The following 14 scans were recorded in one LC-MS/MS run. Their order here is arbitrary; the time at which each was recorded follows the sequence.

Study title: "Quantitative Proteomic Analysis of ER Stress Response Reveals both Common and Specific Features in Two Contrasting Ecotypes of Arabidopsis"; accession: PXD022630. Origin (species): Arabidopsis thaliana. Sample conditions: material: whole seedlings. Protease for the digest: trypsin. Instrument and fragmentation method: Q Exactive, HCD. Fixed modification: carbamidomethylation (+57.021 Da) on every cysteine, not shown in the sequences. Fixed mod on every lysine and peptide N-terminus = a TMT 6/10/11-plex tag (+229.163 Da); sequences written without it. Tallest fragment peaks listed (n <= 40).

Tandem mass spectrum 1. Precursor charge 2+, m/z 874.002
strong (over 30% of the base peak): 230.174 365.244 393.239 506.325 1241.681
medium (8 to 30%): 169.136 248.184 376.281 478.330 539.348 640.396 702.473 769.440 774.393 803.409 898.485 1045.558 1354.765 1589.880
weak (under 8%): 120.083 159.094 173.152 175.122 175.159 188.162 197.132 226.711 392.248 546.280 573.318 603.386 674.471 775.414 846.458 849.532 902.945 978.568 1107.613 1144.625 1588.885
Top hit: YLPVFEETYK
Confidence: almost certain
Matched peaks:
376.281 y1 +K
539.348 y2 +Y
640.396 y3 +T
769.440 y4 +E
898.485 y5 +E
1045.558 y6 +F
1144.625 y7 +V
1241.681 y8 +P
1354.765 y9 +L
393.239 b1 +Y
506.325 b2 +L
978.568 b6
1107.613 b7 +E
365.244 a1
478.330 a2
169.136 int. PV-CO
197.132 int. PV
120.083 immonium F
230.174 cleaved tag
RT (min): 37.6

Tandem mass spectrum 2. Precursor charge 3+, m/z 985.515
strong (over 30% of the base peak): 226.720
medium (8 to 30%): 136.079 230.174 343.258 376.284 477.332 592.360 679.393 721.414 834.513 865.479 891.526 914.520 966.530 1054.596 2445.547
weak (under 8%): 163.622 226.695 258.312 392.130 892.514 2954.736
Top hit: IYSQLGYTEDQFNSITWSDTK
Confidence: almost certain
Matched peaks:
376.284 y1 +K
477.332 y2 +T
592.360 y3 +D
679.393 y4 +S
865.479 y5 +W
966.530 y6 +T
343.258 b1 +I
721.414 b4 +YSQ
834.513 b5 +L
891.526 b6 +G
1054.596 b7 +Y
136.079 immonium Y
230.174 cleaved tag
RT (min): 40.9

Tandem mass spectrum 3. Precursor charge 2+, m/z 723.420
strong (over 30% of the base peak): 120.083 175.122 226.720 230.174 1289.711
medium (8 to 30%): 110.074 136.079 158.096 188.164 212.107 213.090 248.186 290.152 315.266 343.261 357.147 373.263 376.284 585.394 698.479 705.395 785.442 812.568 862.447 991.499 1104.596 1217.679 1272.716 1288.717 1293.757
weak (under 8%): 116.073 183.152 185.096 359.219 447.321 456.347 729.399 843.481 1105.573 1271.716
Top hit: LLELISEEDR
Confidence: almost certain
Matched peaks:
175.122 y1 +R
290.152 y2 +D
343.261 b1 +L
456.347 b2 +L
585.394 b3 +E
698.479 b4 +L
1271.716 b9
158.096 y1-NH3
315.266 a1
230.174 cleaved tag
RT (min): 38.7

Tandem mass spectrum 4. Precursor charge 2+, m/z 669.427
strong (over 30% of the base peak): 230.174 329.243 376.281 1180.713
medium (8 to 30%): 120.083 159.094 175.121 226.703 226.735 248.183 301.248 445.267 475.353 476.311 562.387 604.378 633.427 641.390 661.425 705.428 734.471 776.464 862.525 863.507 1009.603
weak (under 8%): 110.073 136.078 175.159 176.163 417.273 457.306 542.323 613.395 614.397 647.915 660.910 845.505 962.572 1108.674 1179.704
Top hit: VFQTASVK
Confidence: almost certain
Matched peaks:
376.281 y1 +K
475.353 y2 +V
562.387 y3 +S
633.427 y4 +A
734.471 y5 +T
862.525 y6 +Q
1009.603 y7 +F
329.243 b1 +V
476.311 b2 +F
604.378 b3 +Q
705.428 b4 +T
776.464 b5 +A
863.507 b6 +S
962.572 b7 +V
845.505 b6-H2O
301.248 a1
660.910 precursor-NH3++
120.083 immonium F
230.174 cleaved tag
RT (min): 20.7

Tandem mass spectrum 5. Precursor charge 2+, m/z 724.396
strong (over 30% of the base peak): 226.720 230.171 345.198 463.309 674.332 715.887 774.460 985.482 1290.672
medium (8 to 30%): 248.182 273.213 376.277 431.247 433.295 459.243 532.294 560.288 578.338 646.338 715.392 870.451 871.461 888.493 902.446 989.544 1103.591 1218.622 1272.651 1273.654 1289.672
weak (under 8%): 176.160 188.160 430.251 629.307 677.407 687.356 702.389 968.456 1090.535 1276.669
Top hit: DNTNPVDSK
Confidence: almost certain
Matched peaks:
376.277 y1 +K
463.309 y2 +S
578.338 y3 +D
677.407 y4 +V
774.460 y5 +P
888.493 y6 +N
989.544 y7 +T
1103.591 y8 +N
345.198 b1 +D
459.243 b2 +N
560.288 b3 +T
674.332 b4 +N
870.451 b6 +PV
985.482 b7 +D
968.456 b7-NH3
431.247 a2
532.294 a3
646.338 a4
715.392 precursor-H2O++
715.887 precursor-NH3++
230.171 cleaved tag
871.461 b6 M+1
RT (min): 8.8

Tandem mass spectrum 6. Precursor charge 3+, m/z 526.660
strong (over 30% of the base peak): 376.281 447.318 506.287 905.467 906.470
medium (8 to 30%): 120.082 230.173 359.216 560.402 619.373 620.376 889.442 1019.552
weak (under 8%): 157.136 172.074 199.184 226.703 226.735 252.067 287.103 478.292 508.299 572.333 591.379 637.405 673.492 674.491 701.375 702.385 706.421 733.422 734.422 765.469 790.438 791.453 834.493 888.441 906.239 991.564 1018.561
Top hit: EFLNGDLIAK
Confidence: almost certain
Matched peaks:
376.281 y1 +K
447.318 y2 +A
560.402 y3 +I
673.492 y4 +L
359.216 b1 +E
506.287 b2 +F
619.373 b3 +L
733.422 b4 +N
790.438 b5 +G
905.467 b6 +D
1018.561 b7 +L
888.441 b6-NH3
478.292 a2
591.379 a3
172.074 int. NG
287.103 int. NGD
120.082 immonium F
230.173 cleaved tag
RT (min): 34.5

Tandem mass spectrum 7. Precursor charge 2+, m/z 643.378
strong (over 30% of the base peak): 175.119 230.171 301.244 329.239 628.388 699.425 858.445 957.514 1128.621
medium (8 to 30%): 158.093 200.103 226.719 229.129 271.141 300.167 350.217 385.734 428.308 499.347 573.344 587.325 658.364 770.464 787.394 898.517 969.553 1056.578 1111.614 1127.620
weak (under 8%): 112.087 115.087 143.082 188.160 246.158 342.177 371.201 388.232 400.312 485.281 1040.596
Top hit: VVAEAAQAAAR
Confidence: highly likely
Matched peaks:
175.119 y1 +R
246.158 y2 +A
388.232 y4 +AA
587.325 y6 +AQ
658.364 y7 +A
858.445 y9 +AE
957.514 y10 +V
329.239 b1 +V
428.308 b2 +V
499.347 b3 +A
628.388 b4 +E
699.425 b5 +A
770.464 b6 +A
898.517 b7 +Q
969.553 b8 +A
1040.596 b9 +A
158.093 y1-NH3
229.129 y2-NH3
300.167 y3-NH3
371.201 y4-NH3
301.244 a1
400.312 a2
115.087 int. AA-CO
143.082 int. AA
200.103 int. AQ
271.141 int. AAQ
342.177 int. AAQA
112.087 immonium R-NH3
230.171 cleaved tag
RT (min): 12.7

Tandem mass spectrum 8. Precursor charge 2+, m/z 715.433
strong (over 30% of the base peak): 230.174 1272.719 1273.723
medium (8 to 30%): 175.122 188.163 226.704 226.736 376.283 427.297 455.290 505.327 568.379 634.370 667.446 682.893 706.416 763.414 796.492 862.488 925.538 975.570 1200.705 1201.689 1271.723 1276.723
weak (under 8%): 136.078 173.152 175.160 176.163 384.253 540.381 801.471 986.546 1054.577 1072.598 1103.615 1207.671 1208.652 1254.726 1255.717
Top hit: PGAIVEEEK
Confidence: almost certain
Matched peaks:
376.283 y1 +K
505.327 y2 +E
634.370 y3 +E
763.414 y4 +E
862.488 y5 +V
975.570 y6 +I
1103.615 y8 +GA
384.253 b2 +PG
455.290 b3 +A
568.379 b4 +I
667.446 b5 +V
796.492 b6 +E
925.538 b7 +E
1054.577 b8 +E
427.297 a3
540.381 a4
706.416 precursor-H2O++
230.174 cleaved tag
RT (min): 17.2

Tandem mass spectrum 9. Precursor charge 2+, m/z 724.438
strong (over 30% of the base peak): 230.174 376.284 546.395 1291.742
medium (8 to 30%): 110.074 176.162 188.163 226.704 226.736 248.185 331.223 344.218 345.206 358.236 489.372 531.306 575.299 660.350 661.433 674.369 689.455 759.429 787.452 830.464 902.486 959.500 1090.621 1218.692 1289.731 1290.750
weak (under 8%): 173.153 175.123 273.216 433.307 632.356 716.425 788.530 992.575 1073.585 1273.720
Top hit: TAEEVAELK
Confidence: almost certain
Matched peaks:
376.284 y1 +K
489.372 y2 +L
689.455 y4 +AE
788.530 y5 +V
331.223 b1 +T
531.306 b3 +AE
660.350 b4 +E
759.429 b5 +V
830.464 b6 +A
959.500 b7 +E
632.356 a4
230.174 cleaved tag
RT (min): 19.9

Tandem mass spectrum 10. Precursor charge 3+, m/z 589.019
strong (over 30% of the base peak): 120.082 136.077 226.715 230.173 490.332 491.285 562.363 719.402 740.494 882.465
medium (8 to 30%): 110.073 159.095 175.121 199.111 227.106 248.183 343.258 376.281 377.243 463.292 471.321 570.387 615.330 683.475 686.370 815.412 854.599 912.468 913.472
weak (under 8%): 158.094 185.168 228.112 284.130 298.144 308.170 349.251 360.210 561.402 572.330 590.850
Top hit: LQVLGLPEAPASGQR
Confidence: almost certain
Matched peaks:
175.121 y1 +R
360.210 y3 +GQ
615.330 y6 +PAS
308.170 y6++
686.370 y7 +A
815.412 y8 +E
912.468 y9 +P
343.258 b1 +L
471.321 b2 +Q
570.387 b3 +V
683.475 b4 +L
740.494 b5 +G
158.094 y1-NH3
298.144 int. PEA
230.173 cleaved tag
RT (min): 33.7

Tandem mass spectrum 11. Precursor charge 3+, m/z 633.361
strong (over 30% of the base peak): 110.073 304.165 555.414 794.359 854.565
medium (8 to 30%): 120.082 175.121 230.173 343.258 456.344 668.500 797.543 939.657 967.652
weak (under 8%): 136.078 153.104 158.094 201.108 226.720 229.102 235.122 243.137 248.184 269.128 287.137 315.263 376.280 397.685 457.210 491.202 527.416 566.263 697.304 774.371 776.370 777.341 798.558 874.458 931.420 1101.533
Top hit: ILVIEGLHPMFDER
Confidence: almost certain
Matched peaks:
175.121 y1 +R
304.165 y2 +E
566.263 y4 +FD
697.304 y5 +M
794.359 y6 +P
397.685 y6++
931.420 y7 +H
1101.533 y9 +GL
343.258 b1 +I
456.344 b2 +L
555.414 b3 +V
668.500 b4 +I
797.543 b5 +E
854.565 b6 +G
967.652 b7 +L
158.094 y1-NH3
287.137 y2-NH3
457.210 y7-H2O++
315.263 a1
527.416 a3
939.657 a7
201.108 int. PM-CO
229.102 int. PM
235.122 int. HP
243.137 int. IE
491.202 int. PMFD
110.073 immonium H
120.082 immonium F
230.173 cleaved tag
798.558 b5 M+1
RT (min): 41.0

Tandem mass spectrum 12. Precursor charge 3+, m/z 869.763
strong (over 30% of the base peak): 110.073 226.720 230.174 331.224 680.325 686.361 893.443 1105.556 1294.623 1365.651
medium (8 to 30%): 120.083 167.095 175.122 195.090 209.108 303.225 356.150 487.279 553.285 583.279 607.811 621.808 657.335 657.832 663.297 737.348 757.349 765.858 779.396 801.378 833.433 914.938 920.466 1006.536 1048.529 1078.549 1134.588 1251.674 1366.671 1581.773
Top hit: TPEEFSQGHACGAINVPYMNR
Confidence: almost certain
Matched peaks:
175.122 y1 +R
583.279 y4 +YMN
680.325 y5 +P
779.396 y6 +V
893.443 y7 +N
1006.536 y8 +I
1134.588 y10 +GA
1294.623 y11 +C
1365.651 y12 +A
331.224 b1 +T
686.361 b4 +PEE
833.433 b5 +F
920.466 b6 +S
1048.529 b7 +Q
1105.556 b8 +G
621.808 b9++ +H
657.335 b10++ +A
737.348 b11++ +C
765.858 b12++ +G
801.378 b13++ +A
914.938 b15++ +IN
663.297 y5-NH3
757.349 b12-NH3++
303.225 a1
167.095 int. GH-CO
195.090 int. GH
209.108 int. HA
356.150 int. PEE
110.073 immonium H
120.083 immonium F
230.174 cleaved tag
657.832 b10++ M+1
1366.671 y12 M+1
RT (min): 24.5

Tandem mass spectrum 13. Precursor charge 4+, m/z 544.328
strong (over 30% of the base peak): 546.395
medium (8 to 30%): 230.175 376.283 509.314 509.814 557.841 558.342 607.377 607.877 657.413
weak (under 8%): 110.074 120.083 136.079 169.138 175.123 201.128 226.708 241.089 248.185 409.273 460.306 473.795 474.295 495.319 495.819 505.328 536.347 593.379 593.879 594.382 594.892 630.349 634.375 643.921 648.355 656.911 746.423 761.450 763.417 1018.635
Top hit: KTEEAPVVVEEEK
Confidence: almost certain
Matched peaks:
376.283 y1 +K
505.328 y2 +E
634.375 y3 +E
763.417 y4 +E
409.273 b3++ +KTE
473.795 b4++ +E
509.314 b5++ +A
557.841 b6++ +P
607.377 b7++ +V
656.911 b8++ +V
230.175 cleaved tag
RT (min): 16.4

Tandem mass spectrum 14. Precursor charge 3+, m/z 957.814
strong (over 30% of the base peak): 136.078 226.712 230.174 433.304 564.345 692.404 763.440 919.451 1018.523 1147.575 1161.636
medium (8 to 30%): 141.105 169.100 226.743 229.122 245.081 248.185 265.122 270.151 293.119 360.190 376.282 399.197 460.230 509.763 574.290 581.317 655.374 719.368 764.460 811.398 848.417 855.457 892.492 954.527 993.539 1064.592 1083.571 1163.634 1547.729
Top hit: M[Oxidation]LNDEAVEYEDGVPATEAQMGK
Confidence: almost certain
Matched peaks:
376.282 y1 +K
433.304 y2 +G
564.345 y3 +M
692.404 y4 +Q
763.440 y5 +A
892.492 y6 +E
993.539 y7 +T
1064.592 y8 +A
1161.636 y9 +P
581.317 y9++
719.368 b4
848.417 b5 +E
919.451 b6 +A
1018.523 b7 +V
1147.575 b8 +E
655.374 b4-CH4SO
855.457 b6-CH4SO
954.527 b7-CH4SO
1083.571 b8-CH4SO
1547.729 b12-CH4SO
141.105 int. PA-CO
169.100 int. PA
229.122 int. VE
245.081 int. DE
265.122 int. EY-CO
270.151 int. PAT
293.119 int. EY
399.197 int. PATE
136.078 immonium Y
230.174 cleaved tag
RT (min): 27.2